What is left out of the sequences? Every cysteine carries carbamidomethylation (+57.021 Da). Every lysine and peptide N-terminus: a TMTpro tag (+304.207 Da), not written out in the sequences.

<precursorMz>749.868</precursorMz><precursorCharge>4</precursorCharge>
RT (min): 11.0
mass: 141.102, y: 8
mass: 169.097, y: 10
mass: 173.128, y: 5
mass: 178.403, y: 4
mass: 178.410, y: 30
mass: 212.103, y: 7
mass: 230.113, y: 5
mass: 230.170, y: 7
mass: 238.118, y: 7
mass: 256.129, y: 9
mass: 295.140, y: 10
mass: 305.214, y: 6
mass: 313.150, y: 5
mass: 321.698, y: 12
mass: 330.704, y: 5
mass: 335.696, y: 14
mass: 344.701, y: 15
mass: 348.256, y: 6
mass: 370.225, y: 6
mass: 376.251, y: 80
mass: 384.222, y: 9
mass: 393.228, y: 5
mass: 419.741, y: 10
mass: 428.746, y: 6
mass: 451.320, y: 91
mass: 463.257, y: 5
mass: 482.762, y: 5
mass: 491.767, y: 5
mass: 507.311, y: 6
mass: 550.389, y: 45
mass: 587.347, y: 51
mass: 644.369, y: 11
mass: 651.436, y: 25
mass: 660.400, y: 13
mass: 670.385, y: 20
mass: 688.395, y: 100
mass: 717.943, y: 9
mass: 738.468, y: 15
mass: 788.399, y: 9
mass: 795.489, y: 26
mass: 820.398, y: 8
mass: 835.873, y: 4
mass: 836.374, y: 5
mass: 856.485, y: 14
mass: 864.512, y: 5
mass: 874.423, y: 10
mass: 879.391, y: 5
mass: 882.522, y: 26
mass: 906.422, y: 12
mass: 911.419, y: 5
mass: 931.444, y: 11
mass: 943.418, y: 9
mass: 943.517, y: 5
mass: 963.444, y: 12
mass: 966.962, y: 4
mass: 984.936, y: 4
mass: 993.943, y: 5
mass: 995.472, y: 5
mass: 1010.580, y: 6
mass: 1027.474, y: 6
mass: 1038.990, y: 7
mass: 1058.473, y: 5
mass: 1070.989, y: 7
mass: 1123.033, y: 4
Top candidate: APNTPASGANGDGSM[Oxidation]SQTQSGSTVK, carrying a sodium ion in place of a proton (+21.982 Da) at an undetermined site - 90%
Protein: Protease 1 (P15636); Location: 287-311; Organism: Achromobacter lyticus
Ion assignments:
mass: 141.102, y: 8, annotation: internal PA-CO
mass: 169.097, y: 10, annotation: internal PA
mass: 173.128, y: 5, annotation: ?
mass: 178.403, y: 4, annotation: ?
mass: 178.410, y: 30, annotation: ?
mass: 212.103, y: 7, annotation: internal PN
mass: 230.113, y: 5, annotation: internal QT
mass: 230.170, y: 7, annotation: ?
mass: 238.118, y: 7, annotation: internal PAS-H2O
mass: 256.129, y: 9, annotation: internal PAS
mass: 295.140, y: 10, annotation: internal PNT-H2O
mass: 305.214, y: 6, annotation: tag ion
mass: 313.150, y: 5, annotation: internal PNT
mass: 321.698, y: 12, annotation: ?
mass: 330.704, y: 5, annotation: ?
mass: 335.696, y: 14, annotation: ?
mass: 344.701, y: 15, annotation: ?
mass: 348.256, y: 6, annotation: a1
mass: 370.225, y: 6, annotation: ?
mass: 376.251, y: 80, annotation: b1
mass: 384.222, y: 9, annotation: ?
mass: 393.228, y: 5, annotation: ?
mass: 419.741, y: 10, annotation: ?
mass: 428.746, y: 6, annotation: ?
mass: 451.320, y: 91, annotation: y1
mass: 463.257, y: 5, annotation: ?
mass: 482.762, y: 5, annotation: ?
mass: 491.767, y: 5, annotation: ?
mass: 507.311, y: 6, annotation: ?
mass: 550.389, y: 45, annotation: y2
mass: 587.347, y: 51, annotation: b3
mass: 644.369, y: 11, annotation: ?
mass: 651.436, y: 25, annotation: y3
mass: 660.400, y: 13, annotation: a4
mass: 670.385, y: 20, annotation: b4-H2O
mass: 688.395, y: 100, annotation: b4
mass: 717.943, y: 9, annotation: ?
mass: 738.468, y: 15, annotation: y4
mass: 788.399, y: 9, annotation: ?
mass: 795.489, y: 26, annotation: y5
mass: 820.398, y: 8, annotation: ?
mass: 835.873, y: 4, annotation: ?
mass: 836.374, y: 5, annotation: ?
mass: 856.485, y: 14, annotation: b6
mass: 864.512, y: 5, annotation: y6-H2O
mass: 874.423, y: 10, annotation: y15-CH4SO²⁺
mass: 879.391, y: 5, annotation: ?
mass: 882.522, y: 26, annotation: y6
mass: 906.422, y: 12, annotation: y15²⁺
mass: 911.419, y: 5, annotation: ?
mass: 931.444, y: 11, annotation: y16-CH4SO²⁺
mass: 943.418, y: 9, annotation: ?
mass: 943.517, y: 5, annotation: b7
mass: 963.444, y: 12, annotation: y16²⁺
mass: 966.962, y: 4, annotation: ?
mass: 984.936, y: 4, annotation: ?
mass: 993.943, y: 5, annotation: ?
mass: 995.472, y: 5, annotation: y18-CH4SO²⁺
mass: 1010.580, y: 6, annotation: y7
mass: 1027.474, y: 6, annotation: y18²⁺
mass: 1038.990, y: 7, annotation: y19-CH4SO²⁺
mass: 1058.473, y: 5, annotation: ?
mass: 1070.989, y: 7, annotation: y19²⁺
mass: 1123.033, y: 4, annotation: ?

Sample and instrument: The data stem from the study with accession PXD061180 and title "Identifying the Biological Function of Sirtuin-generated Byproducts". The material is from Homo sapiens. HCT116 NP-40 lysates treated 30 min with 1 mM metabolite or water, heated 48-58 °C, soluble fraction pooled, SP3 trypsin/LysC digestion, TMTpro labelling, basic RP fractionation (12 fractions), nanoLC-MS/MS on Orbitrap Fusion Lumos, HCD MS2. Experimental condition: strain: HCT116; material: cell lysate; extract: soluble fraction after 48-58 °C heat gradient; multiplexed treatments: water control, O-acetyl-ADP-ribose, ADP-ribose, nicotinamide, NAD, AMP (1 mM each). Enzyme: trypsin. The peptide ions were fragmented by HCD; the mass spectrometer was Orbitrap Fusion Lumos.